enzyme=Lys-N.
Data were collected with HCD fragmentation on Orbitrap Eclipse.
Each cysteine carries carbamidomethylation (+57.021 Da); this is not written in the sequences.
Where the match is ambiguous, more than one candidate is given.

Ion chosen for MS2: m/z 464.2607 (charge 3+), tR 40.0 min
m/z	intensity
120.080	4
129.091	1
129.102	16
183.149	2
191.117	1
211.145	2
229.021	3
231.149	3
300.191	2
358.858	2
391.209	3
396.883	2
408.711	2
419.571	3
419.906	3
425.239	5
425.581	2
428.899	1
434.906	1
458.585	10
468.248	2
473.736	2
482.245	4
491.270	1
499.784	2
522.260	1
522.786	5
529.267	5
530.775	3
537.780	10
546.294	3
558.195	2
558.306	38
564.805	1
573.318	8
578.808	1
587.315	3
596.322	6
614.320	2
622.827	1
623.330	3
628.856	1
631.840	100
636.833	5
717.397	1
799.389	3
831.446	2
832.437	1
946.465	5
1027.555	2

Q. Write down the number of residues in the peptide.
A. 12 residues long.

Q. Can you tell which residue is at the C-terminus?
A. Alanine (A).

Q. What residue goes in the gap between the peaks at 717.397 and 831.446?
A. Here the gap is 114.049, a match for asparagine (N) with its residue mass of 114.043.

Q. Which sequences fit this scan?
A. KFAGRNFRNPLA
Reliability: 99%
Next best: none in contention

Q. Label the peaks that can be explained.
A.
631.84  y11 2+
558.31  y10 2+
458.59  precursor-NH3 3+
537.78  b9-NH3 2+
522.79  y9 2+
120.08  immonium F
623.33  y11-NH3 2+
546.29  b9 2+
300.19  y3
831.45  y7
183.15  PL-CO internal
211.15  PL internal
717.40  y6

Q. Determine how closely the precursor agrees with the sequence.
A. Taking 464.2616 as the calculated m/z, the error equals -1.9 ppm.